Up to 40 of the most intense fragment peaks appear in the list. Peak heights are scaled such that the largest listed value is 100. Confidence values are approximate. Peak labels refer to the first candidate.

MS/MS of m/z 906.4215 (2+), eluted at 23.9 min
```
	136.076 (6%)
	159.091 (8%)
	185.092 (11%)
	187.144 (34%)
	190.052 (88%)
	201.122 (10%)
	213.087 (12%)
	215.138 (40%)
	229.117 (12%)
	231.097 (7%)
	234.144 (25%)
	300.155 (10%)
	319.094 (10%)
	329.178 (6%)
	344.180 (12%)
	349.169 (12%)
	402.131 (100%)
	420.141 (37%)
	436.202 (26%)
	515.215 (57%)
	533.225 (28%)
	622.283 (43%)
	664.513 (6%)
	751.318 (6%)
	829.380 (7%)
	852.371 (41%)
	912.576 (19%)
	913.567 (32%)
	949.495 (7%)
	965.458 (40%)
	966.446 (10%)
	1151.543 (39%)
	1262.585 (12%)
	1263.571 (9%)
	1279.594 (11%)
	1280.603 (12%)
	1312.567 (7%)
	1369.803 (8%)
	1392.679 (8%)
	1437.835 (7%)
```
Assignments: 159.09 = immonium W, 187.14 = int. TI-CO, 190.05 = b1+, 213.09 = int. ET-H2O, 215.14 = int. TI, 231.10 = int. ET, 234.14 = y2+, 319.09 = b2+, 329.18 = int. IQS, 344.18 = int. ETI, 349.17 = y3+, 402.13 = b3-H2O+, 420.14 = b3+, 436.20 = y4+, 515.22 = b4-H2O+, 533.23 = b4+, 622.28 = y5+, 751.32 = y6+, 829.38 = b7-H2O+, 852.37 = y7+, 965.46 = y8+, 1151.54 = y10+, 1262.59 = y11-NH3+, 1279.59 = y11+, 1280.60 = y11+ 13C, 1392.68 = y12+
Best candidate: (+42.01)-M(+15.99)ETIQSVITEWSDSK (0.99)
Modifications: acetylation on the N-terminus and oxidation on M1 | Formula: C77H122N18O30S | Error: -0.6 ppm | Bonds covered: 12 of 14 | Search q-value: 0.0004 | Source protein: Putative fatty acid elongase DDB_G0272012 (DDB_G0272012, Q86JM5) | Location: 1-15 | Taxon: Dictyostelium discoideum | Precursor neutral mass: 1810.828 Da | Stretches of unproven order: S6-V7, S14-K15

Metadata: Organisms in this study: Dictyostelium discoideum and Salmonella enterica subsp. enterica serovar Typhimurium str. 14028S. Vacuole-enriched fractions run on NuPAGE 4-12% gel, each lane cut into 10 slices, reduced, alkylated, in-gel trypsin digestion, C18 desalting; nano-LC (EASY-nLC 1000, 15 cm C18, 30 min gradient) on Q Exactive Plus, DDA top-10 HCD. The sample: fraction: gel slice 3. Protein cleavage by trypsin. How were the ions fragmented? By HCD.